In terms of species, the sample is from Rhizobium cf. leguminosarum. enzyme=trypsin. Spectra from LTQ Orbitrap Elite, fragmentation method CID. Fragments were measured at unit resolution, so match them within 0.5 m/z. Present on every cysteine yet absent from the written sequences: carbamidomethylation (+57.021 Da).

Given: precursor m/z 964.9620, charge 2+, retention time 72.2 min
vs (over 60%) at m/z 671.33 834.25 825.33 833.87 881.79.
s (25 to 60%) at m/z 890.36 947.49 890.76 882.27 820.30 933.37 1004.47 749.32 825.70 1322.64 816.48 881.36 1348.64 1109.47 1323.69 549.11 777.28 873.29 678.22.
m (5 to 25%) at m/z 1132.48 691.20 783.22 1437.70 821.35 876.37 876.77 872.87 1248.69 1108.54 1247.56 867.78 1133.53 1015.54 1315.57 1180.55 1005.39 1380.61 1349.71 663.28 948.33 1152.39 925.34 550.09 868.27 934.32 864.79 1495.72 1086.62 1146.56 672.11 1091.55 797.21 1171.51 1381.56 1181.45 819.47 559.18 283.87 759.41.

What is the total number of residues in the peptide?
It has 20 residues.

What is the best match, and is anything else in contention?
* FSGAAFTDGAALAAEGPGYR: 99%

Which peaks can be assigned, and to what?
549.11 y5; 678.22 y6; 749.32 y7; 797.21 b8; 819.47 y17++; 820.30 y8; 821.35 y8 isotope; 925.34 b10; 933.37 y9; 934.32 y9 isotope; 1004.47 y10; 1005.39 y10 isotope; 1109.47 b12; 1132.48 y12; 1133.53 y12 isotope; 1180.55 b13; 1181.45 b13 isotope; 1247.56 y13; 1348.64 y14; 1349.71 y14 isotope; 1380.61 b15; 1381.56 b15 isotope; 1437.70 b16; 1495.72 y15

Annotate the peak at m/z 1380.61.
The signal at m/z 1380.61 is annotated b15: the first 15 residues (FSGAAFTDGAALAAE), charge 1+.

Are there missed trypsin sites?
Zero missed sites.